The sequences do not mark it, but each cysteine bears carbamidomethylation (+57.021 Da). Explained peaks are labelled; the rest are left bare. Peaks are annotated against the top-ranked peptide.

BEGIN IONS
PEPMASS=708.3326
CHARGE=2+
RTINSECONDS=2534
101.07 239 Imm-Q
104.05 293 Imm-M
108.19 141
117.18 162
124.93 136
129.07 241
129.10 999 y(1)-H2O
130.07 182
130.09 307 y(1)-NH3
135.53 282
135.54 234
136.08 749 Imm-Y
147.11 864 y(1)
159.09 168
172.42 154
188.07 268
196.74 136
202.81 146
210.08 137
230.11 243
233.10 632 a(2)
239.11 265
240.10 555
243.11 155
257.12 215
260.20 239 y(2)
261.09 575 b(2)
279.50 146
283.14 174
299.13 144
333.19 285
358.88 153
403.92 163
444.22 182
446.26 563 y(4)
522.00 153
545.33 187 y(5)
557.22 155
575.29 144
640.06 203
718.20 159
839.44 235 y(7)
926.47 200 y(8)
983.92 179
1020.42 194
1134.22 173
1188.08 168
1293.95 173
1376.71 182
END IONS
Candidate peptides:
1) METQSMYVGELK (99%)
Modifications: none
Theoretical neutral mass: 1414.6472 Da
Error: +2.4 ppm
Matched intensity: 47%
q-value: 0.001
Observed mass: 1414.651 Da
Residues the ladder does not order: M1-E2, T3-Q4, M6-Y7, G9-E10

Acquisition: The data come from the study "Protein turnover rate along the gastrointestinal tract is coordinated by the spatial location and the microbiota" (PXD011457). The sample was prepared from Mus musculus. Sample details: fraction: SAX fraction pH 3. Proteolysis was carried out with trypsin. Peptide fragmentation: HCD.